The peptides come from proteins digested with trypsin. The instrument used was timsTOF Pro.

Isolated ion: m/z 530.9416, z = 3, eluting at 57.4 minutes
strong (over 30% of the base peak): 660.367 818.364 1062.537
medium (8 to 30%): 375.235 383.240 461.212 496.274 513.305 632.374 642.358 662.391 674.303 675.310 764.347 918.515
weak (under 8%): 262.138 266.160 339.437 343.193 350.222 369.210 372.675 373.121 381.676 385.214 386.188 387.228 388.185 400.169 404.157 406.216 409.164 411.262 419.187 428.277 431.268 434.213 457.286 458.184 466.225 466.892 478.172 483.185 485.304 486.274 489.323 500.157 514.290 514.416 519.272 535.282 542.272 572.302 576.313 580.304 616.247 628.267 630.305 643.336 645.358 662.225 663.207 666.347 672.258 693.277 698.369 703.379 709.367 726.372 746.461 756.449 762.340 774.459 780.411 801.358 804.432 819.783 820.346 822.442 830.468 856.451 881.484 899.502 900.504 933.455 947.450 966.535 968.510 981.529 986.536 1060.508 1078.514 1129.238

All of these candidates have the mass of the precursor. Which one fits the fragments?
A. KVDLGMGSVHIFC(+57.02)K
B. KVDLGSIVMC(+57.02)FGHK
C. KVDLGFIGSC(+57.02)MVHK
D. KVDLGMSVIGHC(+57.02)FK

C.

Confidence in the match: 99%
Annotation:
ion	m/z
y2-H2O	266.160
b3	343.193
y3	383.240
b7++	387.228
y8++	466.225
a5	485.304
b5-NH3	496.274
b5	513.305
y4	514.290
a6	632.374
b6-H2O	642.358
b6-NH3	643.336
b6	660.367
y5	674.303
y7	818.364
b8	830.468
b9-H2O	899.502
b10-NH3	1060.508
y9	1078.514